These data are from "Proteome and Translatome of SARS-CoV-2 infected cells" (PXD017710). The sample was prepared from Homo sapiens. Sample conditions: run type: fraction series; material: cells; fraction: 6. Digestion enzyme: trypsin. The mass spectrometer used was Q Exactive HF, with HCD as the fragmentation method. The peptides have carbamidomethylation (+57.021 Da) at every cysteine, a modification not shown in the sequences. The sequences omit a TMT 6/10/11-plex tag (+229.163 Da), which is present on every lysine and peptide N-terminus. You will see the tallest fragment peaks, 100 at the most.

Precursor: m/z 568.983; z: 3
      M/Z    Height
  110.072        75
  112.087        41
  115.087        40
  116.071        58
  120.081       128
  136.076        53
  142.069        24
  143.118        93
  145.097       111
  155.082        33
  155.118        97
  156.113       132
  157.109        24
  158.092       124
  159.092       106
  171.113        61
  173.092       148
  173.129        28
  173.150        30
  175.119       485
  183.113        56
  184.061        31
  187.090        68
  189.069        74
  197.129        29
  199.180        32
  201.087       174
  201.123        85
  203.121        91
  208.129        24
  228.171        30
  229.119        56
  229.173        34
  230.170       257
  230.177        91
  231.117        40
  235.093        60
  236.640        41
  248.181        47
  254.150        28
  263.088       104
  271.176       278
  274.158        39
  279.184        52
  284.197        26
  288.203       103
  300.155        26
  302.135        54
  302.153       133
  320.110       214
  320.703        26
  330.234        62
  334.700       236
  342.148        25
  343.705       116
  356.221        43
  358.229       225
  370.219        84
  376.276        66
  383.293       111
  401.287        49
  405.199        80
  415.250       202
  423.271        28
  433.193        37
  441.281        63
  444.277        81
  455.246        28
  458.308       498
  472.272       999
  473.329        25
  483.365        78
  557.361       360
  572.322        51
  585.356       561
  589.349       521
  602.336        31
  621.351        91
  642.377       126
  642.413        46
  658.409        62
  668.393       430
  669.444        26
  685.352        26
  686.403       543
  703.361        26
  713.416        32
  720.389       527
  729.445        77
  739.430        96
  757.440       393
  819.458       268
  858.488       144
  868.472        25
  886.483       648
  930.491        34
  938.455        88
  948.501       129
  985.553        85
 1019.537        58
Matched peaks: 472.272 is b3 | 886.483 is b7 | 585.356 is b4 | 686.403 is b5 | 720.389 is y6 | 589.349 is y5 | 458.308 is y4 | 175.119 is y1 | 668.393 is b5-H2O | 757.440 is b6 | 557.361 is a4 | 271.176 is y2-NH3 | 819.458 is y7 | 230.170 is intact tag | 358.229 is b1 | 320.110 is int. MMG | 415.250 is b2 | 201.087 is int. AE | 173.092 is int. TA | 858.488 is a7 | 302.153 is int. MGI | 948.501 is y8 | 158.092 is y1-NH3 | 145.097 is int. TA-CO | 263.088 is int. MM | 288.203 is y2 | 739.430 is b6-H2O | 143.118 is int. GI-CO | 203.121 is int. VM-CO | 985.553 is b8 | 201.123 is int. EV-CO | 444.277 is a3 | 729.445 is a6 | 189.069 is int. MG | 441.281 is y4-NH3 | 330.234 is a1 | 658.409 is a5 | 171.113 is int. GI | 235.093 is int. MM-CO | 1019.537 is y9 | 229.119 is int. EV | 302.135 is int. TAE | 572.322 is y5-NH3 | 401.287 is y3 | 112.087 is imm R-NH3 | 231.117 is int. VM | 433.193 is int. MMGI | 930.491 is y8-H2O | 155.082 is int. TA-H2O | 455.246 is b3-NH3 | 300.155 is int. AEV | 703.361 is y6-NH3 | 284.197 is int. GIL | 868.472 is b7-H2O | 157.109 is y1-H2O
Best hit: QGGITAEVMMGILR, probability 99%
PTMs: only the fixed ones
Intensity explained: 79%
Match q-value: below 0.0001
From protein: Secernin-2 (SCRN2, Q96FV2)
Organism: Homo sapiens
Order taken from the database: none